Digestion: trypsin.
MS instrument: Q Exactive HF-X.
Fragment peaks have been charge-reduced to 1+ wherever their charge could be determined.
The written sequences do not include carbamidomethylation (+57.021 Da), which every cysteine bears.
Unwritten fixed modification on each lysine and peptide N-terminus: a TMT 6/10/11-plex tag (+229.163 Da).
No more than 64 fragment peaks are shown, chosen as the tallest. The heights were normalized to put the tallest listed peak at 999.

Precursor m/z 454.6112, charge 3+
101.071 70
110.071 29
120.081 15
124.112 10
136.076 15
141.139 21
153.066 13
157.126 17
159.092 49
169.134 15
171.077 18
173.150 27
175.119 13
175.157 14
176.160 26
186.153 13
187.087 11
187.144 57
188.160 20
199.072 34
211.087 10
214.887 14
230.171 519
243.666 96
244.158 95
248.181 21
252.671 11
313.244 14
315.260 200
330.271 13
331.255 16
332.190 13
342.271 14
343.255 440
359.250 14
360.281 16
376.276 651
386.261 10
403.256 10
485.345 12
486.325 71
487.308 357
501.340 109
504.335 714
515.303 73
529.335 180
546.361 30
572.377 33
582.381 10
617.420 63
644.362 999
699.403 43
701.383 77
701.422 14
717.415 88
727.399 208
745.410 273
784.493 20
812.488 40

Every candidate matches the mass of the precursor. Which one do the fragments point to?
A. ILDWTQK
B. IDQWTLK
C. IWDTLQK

C
b and y ions matched to peaks: 4 for A, 2 for B and 8 for C.

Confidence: 0.98
Fragment annotation: 101.071 immonium Q, 159.092 immonium W, 230.171 whole tag, 244.158 y2-NH3++, 252.671 y2++, 315.260 a1, 343.255 b1, 359.250 y1-NH3, 376.276 y1, 486.325 y2-H2O, 487.308 y2-NH3, 501.340 a2, 504.335 y2, 529.335 b2, 617.420 y3, 644.362 b3, 717.415 a4, 727.399 b4-H2O, 745.410 b4